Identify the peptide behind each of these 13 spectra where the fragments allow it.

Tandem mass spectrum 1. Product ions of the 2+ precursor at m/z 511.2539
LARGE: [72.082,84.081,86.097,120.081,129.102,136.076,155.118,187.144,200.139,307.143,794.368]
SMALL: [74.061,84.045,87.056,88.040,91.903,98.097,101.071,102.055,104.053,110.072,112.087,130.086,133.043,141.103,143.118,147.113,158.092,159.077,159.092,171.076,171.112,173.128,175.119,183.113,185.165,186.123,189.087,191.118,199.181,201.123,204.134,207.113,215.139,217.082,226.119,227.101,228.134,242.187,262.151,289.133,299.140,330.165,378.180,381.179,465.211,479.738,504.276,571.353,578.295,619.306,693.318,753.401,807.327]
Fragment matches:
y1	147.113
y2	307.143
y3	378.180
y4	465.211
y5	578.295
y6	693.318
y7	794.368
b2	228.134
y1-H2O	129.102
y1-NH3	130.086
y2-H2O	289.133
a1	87.056
a2	200.139
internal-SA	159.077
internal-LS-CO	173.128
internal-LS-H2O	183.113
internal-LT-CO	187.144
internal-TD-CO	189.087
internal-LS	201.123
internal-LT	215.139
internal-TD	217.082
internal-LTD	330.165
T immonium	74.061
K-NH3 immonium	84.081
L/I immonium	86.097
D immonium	88.040
C(cam) immonium	133.043
Hits:
1. [+57.0215]-GLTDLSAC[+57.0215]K (0.70)
2. none of these (0.30)
Observed mass: 1020.493 Da

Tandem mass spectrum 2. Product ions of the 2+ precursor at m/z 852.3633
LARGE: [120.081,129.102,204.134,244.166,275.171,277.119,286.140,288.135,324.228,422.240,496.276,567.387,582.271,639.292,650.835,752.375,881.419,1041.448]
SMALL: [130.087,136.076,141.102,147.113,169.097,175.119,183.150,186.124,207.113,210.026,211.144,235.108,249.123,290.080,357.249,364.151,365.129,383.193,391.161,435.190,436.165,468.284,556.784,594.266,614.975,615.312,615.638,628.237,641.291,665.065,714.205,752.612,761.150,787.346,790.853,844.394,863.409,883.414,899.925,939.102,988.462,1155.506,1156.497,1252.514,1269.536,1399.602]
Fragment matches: none made
Hits: unidentified
Observed mass: 1702.712 Da

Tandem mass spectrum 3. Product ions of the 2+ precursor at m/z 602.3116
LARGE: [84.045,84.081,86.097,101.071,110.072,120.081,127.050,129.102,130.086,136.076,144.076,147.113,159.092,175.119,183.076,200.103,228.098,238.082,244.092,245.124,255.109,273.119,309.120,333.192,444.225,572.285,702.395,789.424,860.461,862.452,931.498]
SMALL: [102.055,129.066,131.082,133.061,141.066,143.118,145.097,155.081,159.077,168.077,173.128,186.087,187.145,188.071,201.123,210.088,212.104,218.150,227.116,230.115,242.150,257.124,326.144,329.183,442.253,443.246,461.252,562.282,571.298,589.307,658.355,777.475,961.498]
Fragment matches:
y1	147.113
y2	333.192
y3	461.252
y4	589.307
y5	702.395
y6	789.424
y7	860.461
y8	931.498
b2	273.119
y1-H2O	129.102
y1-NH3	130.086
y3-NH3	444.225
y4-H2O	571.298
y4-NH3	572.285
b2-H2O	255.109
b3-H2O	326.144
a1	144.076
a2	245.124
internal-AS-CO	131.082
internal-AS-H2O	141.066
internal-AS	159.077
internal-SL-CO	173.128
internal-SL	201.123
internal-AAS-H2O	212.104
internal-AAS	230.115
internal-LQ	242.150
internal-QQ	257.124
internal-SLQ	329.183
Q-NH3 immonium	84.045
K-NH3 immonium	84.081
L/I immonium	86.097
Q immonium	101.071
W immonium	159.092
Hits:
1. [+57.0215]-NTAASLQQWK (0.70)
2. none of these (0.30)
Observed mass: 1202.609 Da

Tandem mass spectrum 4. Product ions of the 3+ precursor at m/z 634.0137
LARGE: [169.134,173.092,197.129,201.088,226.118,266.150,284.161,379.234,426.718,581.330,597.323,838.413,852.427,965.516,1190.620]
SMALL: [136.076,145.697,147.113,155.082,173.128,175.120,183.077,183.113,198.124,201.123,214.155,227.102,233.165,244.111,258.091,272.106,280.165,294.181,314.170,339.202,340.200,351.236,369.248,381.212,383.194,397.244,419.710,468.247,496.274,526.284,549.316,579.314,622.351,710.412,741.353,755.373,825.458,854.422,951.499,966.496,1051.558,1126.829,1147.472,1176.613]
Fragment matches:
y1	147.113
y2	294.181
y3	381.212
y4	468.247
y5	581.330
y6	755.373
y7	852.427
y7²⁺	426.718
y8	965.516
y10	1190.620
b2	201.088
b3	314.170
b6	597.323
b7	710.412
b2-H2O	183.077
b6-H2O	579.314
a2	173.092
internal-PVS-H2O	266.150
internal-PVS	284.161
internal-LPQ	339.202
internal-LPVS	397.244
Hits:
1. EALPVSLPQIPC[+71.0371]LSSFK (0.90)
Bonds covered: 12 of 16
Protein match: Probable ATP-dependent RNA helicase DDX20 (DDX20, Q9UHI6)
Protein's organism: Homo sapiens
Observed mass: 1899.019 Da

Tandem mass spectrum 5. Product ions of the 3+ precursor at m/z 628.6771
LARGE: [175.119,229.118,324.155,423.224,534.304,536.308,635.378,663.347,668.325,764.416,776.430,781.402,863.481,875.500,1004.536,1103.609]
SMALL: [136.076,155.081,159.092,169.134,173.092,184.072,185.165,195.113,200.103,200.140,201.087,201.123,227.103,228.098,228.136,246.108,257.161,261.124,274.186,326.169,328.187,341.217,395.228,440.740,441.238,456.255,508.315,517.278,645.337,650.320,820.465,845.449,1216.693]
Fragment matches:
y1	175.119
y2	274.186
y4	534.304
y5	663.347
y6	776.430
y7	875.500
y8	1004.536
y9	1103.609
y10	1216.693
b2	246.108
b6	668.325
b7	781.402
y2-NH3	257.161
y4-NH3	517.278
y5-H2O	645.337
b2-H2O	228.098
b6-H2O	650.320
internal-PP	195.113
internal-EV-CO	201.123
internal-PE	227.103
internal-EV	229.118
internal-PY	261.124
internal-PPE	324.155
internal-PEV	326.169
internal-VEV	328.187
internal-PPEV	423.224
internal-PPEVI	536.308
internal-PPEVIV	635.378
Y immonium	136.076
Hits:
1. [+57.0215]-STPPEVIVEVLEPYVR (0.60)
2. none of these (0.40)
Observed mass: 1883.009 Da

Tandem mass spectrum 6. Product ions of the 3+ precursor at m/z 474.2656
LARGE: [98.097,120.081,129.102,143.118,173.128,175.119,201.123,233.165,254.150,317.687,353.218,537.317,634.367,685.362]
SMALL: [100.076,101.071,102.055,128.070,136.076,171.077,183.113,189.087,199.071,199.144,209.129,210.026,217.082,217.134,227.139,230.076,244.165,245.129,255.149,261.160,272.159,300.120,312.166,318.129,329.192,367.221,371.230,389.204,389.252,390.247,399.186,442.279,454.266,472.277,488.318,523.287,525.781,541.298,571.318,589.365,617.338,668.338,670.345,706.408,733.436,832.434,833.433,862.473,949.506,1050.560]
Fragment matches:
y1	175.119
y3	390.247
y4	537.317
y5	634.367
y5²⁺	317.687
y6	733.436
y6²⁺	367.221
y7	862.473
y8	949.506
y9	1050.560
y9²⁺	525.781
b2	272.159
b3	371.230
b4	472.277
y5-NH3	617.338
b2-H2O	254.150
b3-H2O	353.218
b4-H2O	454.266
b5-H2O	541.298
b6-H2O	670.345
a1	143.118
a2	244.165
internal-TS-H2O	171.077
internal-TV-CO	173.128
internal-TV-H2O	183.113
internal-TS	189.087
internal-SE-H2O	199.071
internal-TV	201.123
internal-SE	217.082
internal-PF-CO	217.134
internal-PF	245.129
internal-TSE-H2O	300.120
internal-TSE	318.129
internal-TVTS	389.204
E immonium	102.055
F immonium	120.081
Hits:
1. [+57.0215]-ITVTSEVPFSKR (0.70)
2. none of these (0.30)
Observed mass: 1419.775 Da

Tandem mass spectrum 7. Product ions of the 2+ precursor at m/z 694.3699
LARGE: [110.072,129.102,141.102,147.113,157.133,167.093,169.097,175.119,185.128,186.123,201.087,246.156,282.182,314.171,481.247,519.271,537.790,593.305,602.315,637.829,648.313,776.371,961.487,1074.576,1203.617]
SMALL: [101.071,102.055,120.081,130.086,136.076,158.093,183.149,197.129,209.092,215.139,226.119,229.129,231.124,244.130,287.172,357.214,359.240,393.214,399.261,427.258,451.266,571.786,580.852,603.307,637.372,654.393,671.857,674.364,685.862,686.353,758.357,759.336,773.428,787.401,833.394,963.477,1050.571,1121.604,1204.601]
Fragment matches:
y1	175.119
y2	246.156
y3	359.240
y4	519.271
y5	648.313
y6	776.371
y7	961.487
y7²⁺	481.247
y8	1074.576
y8²⁺	537.790
y9	1203.617
y9²⁺	602.315
y10²⁺	637.829
b2	185.128
b3	314.171
b4	427.258
y1-NH3	158.093
y2-NH3	229.129
y6-H2O	758.357
y9-H2O²⁺	593.305
a2	157.133
a4	399.261
p-NH3²⁺	685.862
internal-AE	201.087
Q immonium	101.071
E immonium	102.055
Hits:
1. LAELK[+57.0215]QEC[+57.0215]LAR (0.75)
2. none of these (0.25)
Observed mass: 1386.725 Da

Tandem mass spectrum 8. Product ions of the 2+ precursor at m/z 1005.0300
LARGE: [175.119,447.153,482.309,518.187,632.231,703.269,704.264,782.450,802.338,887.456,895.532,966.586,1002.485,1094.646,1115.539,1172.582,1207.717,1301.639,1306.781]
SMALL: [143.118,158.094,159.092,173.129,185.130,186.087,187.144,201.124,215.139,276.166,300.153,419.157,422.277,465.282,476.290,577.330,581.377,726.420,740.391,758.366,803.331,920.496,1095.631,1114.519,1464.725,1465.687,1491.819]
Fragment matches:
y1	175.119
y4	482.309
y5	581.377
y7	782.450
y8	895.532
y9	966.586
y10	1094.646
y11	1207.717
y12	1306.781
b4	447.153
b5	518.187
b6	632.231
b7	703.269
b8	802.338
b11	1114.519
y1-NH3	158.094
y4-NH3	465.282
a4	419.157
internal-LS-CO	173.129
internal-AL	185.130
internal-AN	186.087
internal-LS	201.124
Hits:
1. AN[-17.0265]DYANAVLQALSNVPPLR (0.50)
2. none of these (0.50)
Observed mass: 2008.045 Da

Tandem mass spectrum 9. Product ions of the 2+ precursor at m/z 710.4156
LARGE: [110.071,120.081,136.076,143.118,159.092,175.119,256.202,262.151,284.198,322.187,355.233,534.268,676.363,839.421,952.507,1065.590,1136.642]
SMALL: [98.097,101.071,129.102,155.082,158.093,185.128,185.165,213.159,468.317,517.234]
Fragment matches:
y1	175.119
y2	262.151
y6	676.363
y7	839.421
y8	952.507
y9	1065.590
y10	1136.642
b2	284.198
b3	355.233
b4	468.317
y1-NH3	158.093
a1	143.118
a2	256.202
internal-LA	185.128
internal-IV-CO	185.165
internal-IV	213.159
Y immonium	136.076
Hits:
1. [+57.0215]-LLAILYSIVDSR (0.55)
2. none of these (0.45)
Observed mass: 1418.817 Da

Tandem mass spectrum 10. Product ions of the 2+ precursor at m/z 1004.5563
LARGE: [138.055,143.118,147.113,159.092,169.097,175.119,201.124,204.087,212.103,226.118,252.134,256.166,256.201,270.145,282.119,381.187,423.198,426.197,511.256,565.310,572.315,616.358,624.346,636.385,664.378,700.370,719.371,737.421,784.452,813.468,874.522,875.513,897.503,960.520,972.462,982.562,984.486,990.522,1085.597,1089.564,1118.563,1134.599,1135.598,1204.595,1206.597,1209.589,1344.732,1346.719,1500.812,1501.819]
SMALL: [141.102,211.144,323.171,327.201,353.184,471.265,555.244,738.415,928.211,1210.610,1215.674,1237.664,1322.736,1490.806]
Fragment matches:
y1	147.113
y4	511.256
y5	624.346
y6	737.421
y9	1134.599
y11	1344.732
y13	1500.812
b5	565.310
b6	664.378
b8	874.522
b10	1085.597
a6	636.385
W immonium	159.092
y9 13C	1135.598
y13 13C	1501.819
Hits:
1. LLSH[+57.0215]GVPLPNWLINSYK (0.50)
2. [+57.0215]-LLSHGVPLPNWLINSYK (0.15)
3. none of these (0.35)
Localization is not certain.
Observed mass: 2007.098 Da

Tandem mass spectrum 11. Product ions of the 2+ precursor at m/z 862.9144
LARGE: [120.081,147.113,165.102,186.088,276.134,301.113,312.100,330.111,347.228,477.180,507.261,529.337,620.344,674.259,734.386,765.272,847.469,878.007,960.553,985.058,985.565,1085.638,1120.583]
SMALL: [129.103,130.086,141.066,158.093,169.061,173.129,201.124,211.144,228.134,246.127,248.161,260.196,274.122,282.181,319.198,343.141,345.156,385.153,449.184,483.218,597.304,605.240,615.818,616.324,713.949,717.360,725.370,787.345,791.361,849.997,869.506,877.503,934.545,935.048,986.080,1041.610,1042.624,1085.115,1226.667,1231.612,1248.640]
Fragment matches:
y1	147.113
y2	260.196
y3	347.228
y4	507.261
y5	620.344
y6	734.386
y7	847.469
y8	960.553
y9	1120.583
y10	1248.640
b3	330.111
b4	477.180
b5	605.240
b6	765.272
y1-H2O	129.103
y1-NH3	130.086
y6-NH3	717.360
y10-NH3	1231.612
y10-H2O²⁺	615.818
b3-H2O	312.100
a4	449.184
internal-SL-CO	173.129
internal-SL	201.124
internal-LN	228.134
internal-C[+57.0215]L-CO	246.127
internal-C[+57.0215]L	274.122
internal-FQ	276.134
F immonium	120.081
y10-H2O²⁺ 13C	616.324
Hits:
1. C[+39.9949]SVFQC[+57.0215]LLNLC[+57.0215]SLK (0.70)
2. none of these (0.30)
Observed mass: 1723.814 Da

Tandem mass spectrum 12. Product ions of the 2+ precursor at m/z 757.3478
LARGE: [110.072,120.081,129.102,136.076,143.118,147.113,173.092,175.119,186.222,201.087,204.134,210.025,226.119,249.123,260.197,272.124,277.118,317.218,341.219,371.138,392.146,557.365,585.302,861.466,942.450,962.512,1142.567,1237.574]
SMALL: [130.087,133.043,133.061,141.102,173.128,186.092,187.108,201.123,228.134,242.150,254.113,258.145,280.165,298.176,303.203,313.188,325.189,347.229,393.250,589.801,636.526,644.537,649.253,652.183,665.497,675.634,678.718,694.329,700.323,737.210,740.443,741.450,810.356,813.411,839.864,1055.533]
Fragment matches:
y1	147.113
y2	260.197
y7	861.466
y8	962.512
y10	1237.574
b2	277.118
b3	392.146
y1-H2O	129.102
y1-NH3	130.087
a2	249.123
F immonium	120.081
C(cam) immonium	133.043
Hits:
1. FEDC[+57.0215]TSE[+57.0215]NTLIK (0.60)
2. FEDC[+57.0215]TSENTLIK[+57.0215] (0.05)
3. none of these (0.35)
Localization is not certain.
Observed mass: 1512.681 Da

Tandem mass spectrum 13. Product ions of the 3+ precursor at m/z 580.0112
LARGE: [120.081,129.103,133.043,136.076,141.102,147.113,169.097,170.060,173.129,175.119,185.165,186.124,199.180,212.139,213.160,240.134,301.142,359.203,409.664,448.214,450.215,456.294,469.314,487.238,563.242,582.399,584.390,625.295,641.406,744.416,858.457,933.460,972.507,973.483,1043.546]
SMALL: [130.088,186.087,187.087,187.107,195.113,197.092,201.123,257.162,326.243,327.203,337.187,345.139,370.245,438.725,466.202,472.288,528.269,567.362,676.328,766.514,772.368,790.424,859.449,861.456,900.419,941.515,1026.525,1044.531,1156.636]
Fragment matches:
y1	147.113
y5	584.390
y6	744.416
y7	858.457
y8	972.507
y9	1043.546
y10	1156.636
b2	257.162
b3	370.245
b4	469.314
b5	582.399
b7	766.514
y1-H2O	129.103
y1-NH3	130.088
y5-NH3	567.362
y9-NH3	1026.525
b2-NH3	240.134
b2-H2O²⁺	120.081
internal-LVI	326.243
C(cam) immonium	133.043
Hits:
1. [+57.0215]-AKLVILANNC[+57.0215]PALRK (0.50)
2. AK[+57.0215]LVILANNC[+57.0215]PALRK (0.25)
3. none of these (0.25)
Localization is not certain.
Observed mass: 1737.012 Da

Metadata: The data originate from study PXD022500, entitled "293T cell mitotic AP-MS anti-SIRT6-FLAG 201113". The specimen is from Homo sapiens. The study asks how SIRT6 and the anaphase-promoting complex (APC/C) regulate each other during mitosis. HEK293T cells stably expressing FLAG-tagged SIRT6 or an empty vector were arrested in mitosis with paclitaxel, and anti-FLAG immunoprecipitates were analysed by affinity purification mass spectrometry to find SIRT6 interaction partners. The sample: strain: HEK293T; material: cells; treatment: paclitaxel (mitotic arrest); time: mitosis; medium: DMEM with 10% fetal bovine serum; extract: anti-FLAG immunoprecipitation, in-gel digest. Digestion enzyme: trypsin. Instrument: Q Exactive HF; fragmentation: HCD.